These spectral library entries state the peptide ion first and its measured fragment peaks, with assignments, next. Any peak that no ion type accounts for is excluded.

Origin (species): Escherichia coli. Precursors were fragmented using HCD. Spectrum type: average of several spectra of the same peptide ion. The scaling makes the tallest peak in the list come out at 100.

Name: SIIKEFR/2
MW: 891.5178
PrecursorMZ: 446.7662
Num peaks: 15
84.081 8 imm K-NH3
86.097 100 imm L/I
120.081 6 imm F
158.092 4 y1-NH3
173.128 94 a2
175.119 20 y1
201.123 32 b2
242.186 5 internal IK
290.166 6 y4++
322.187 21 y2
346.707 21 y5++
403.249 3 y6++
451.229 20 y3
579.324 42 y4
692.408 53 y5
ID confidence: 0.99

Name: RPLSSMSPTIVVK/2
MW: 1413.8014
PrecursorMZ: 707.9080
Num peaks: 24
129.102 90 y1-H2O
130.086 43 y1-NH3
147.113 100 y1
173.128 17 internal LS-CO
201.123 15 internal LS
246.181 76 y2
345.250 27 y3
470.238 38 b9-H2O++
479.245 31 b9++
526.781 46 b10-H2O++
535.786 23 b10++
585.322 19 b11++
672.351 14 b6
698.898 18 prec-H2O++
699.399 20 prec-NH3++
759.385 47 b7
939.472 55 b9-H2O
957.482 86 b9
1042.578 36 a10
1070.566 72 b10
1141.640 40 a11
1169.633 55 b11
1240.707 20 y12-H2O
1268.704 26 b12
ID confidence: 0.99

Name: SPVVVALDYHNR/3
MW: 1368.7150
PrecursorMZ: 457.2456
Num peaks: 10
136.076 100 imm Y
157.098 58 a2
175.119 79 y1
185.092 56 b2
409.201 45 y6++
426.220 49 y3
589.287 82 y4
704.312 87 y5
888.431 56 y7
987.502 49 y8
ID confidence: 0.99